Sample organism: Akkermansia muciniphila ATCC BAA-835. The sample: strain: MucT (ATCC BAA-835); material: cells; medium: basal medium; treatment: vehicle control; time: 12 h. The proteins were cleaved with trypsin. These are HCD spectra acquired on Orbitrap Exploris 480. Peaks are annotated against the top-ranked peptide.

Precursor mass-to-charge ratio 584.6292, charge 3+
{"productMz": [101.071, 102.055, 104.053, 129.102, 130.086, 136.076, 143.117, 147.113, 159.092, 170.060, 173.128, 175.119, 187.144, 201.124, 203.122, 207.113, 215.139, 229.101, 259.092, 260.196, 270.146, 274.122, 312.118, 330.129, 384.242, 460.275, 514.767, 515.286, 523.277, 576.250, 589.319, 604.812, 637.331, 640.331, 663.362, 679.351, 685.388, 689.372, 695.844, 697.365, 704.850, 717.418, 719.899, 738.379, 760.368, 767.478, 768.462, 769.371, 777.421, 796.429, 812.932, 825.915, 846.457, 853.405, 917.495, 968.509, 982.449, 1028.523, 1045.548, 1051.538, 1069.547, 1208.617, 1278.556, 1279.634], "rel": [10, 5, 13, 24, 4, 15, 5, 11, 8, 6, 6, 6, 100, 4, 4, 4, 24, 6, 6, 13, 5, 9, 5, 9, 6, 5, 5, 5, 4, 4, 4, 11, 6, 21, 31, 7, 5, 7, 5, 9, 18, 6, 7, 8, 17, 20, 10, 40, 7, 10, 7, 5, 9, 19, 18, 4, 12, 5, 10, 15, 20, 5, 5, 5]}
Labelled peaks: y_1 147.113 | y_2 260.196 | y_4 460.275 | y_5 589.319 | y_6 717.418 | y_7 846.457 | y_8 917.495 | y_9 1045.548 | y_9^2 523.277 | y_10 1208.617 | y_10^2 604.812 | y_11^2 640.331 | y_12^2 704.850 | y_13^2 769.371 | y_14^2 825.915 | b_2 215.139 | y_1-H2O 129.102 | y_1-NH3 130.086 | y_9-NH3 1028.523 | y_9-NH3^2 514.767 | y_12-H2O^2 695.844 | y_13-H2O^2 760.368 | a_2 187.144 | EE internal 259.092 | EEA-H2O internal 312.118 | EEA internal 330.129 | immonium Q 101.071 | immonium E 102.055 | immonium Y 136.076
Proposed peptide: TLEEAYQAEKEAELK (confidence 0.99)
Elemental formula: C76H122N18O29; Calculated mass: 1750.8625 Da; Error: +1.9 ppm; Intensity explained: 58%; Source protein: Band 7 protein (Amuc_0578, B2UPD8); Protein positions: 273-287; Residues the ladder does not order: A12-E13
Further peaks fit a co-eluting peptide: WEDTGLYER, 2+, precursor 584.77. Ions: y_1 175.119 | y_5 637.331 | y_6 738.379 | y_7 853.405 | y_8 982.449